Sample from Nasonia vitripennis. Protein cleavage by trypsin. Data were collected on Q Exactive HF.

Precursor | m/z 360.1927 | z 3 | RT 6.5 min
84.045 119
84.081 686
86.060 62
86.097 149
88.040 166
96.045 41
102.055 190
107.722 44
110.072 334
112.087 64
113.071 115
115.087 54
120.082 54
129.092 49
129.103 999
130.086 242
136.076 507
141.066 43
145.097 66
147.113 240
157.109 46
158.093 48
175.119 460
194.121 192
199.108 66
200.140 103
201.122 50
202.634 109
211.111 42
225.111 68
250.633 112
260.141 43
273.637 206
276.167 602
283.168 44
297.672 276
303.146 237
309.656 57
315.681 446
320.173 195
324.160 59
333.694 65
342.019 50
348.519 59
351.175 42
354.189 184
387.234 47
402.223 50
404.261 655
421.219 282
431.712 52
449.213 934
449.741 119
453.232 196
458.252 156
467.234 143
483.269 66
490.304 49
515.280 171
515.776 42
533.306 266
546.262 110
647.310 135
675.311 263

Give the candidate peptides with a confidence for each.
YREPEKTR [99%]

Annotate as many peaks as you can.
b3: 449.213
immonium K-NH3: 84.081
y3: 404.261
y2: 276.167
immonium Y: 136.076
y1: 175.119
y5²⁺: 315.681
a3: 421.219
y4: 533.306
b5: 675.311
b2-NH3: 303.146
b4²⁺: 273.637
b2: 320.173
y3-NH3²⁺: 194.121
immonium E: 102.055
parent-H2O³⁺: 354.189
y7²⁺: 458.252
immonium E-H2O: 84.045
y7-NH3²⁺: 449.741
b4: 546.262
y3²⁺: 202.634
b3²⁺: 225.111
immonium R-NH3: 112.087
y1-NH3: 158.093
y3-NH3: 387.234
y1-H2O: 157.109

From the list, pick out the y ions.
y1, y2, y3, y4, y5 and y7.

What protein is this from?
LIM zinc-binding domain-containing protein (A0A7M7QIR6), residues 1197 to 1204; the same sequence is also encoded elsewhere (other genes: 23).

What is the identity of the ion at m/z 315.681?
m/z 315.681 = y5²⁺; the last 5 residues (PEKTR), charge 2+.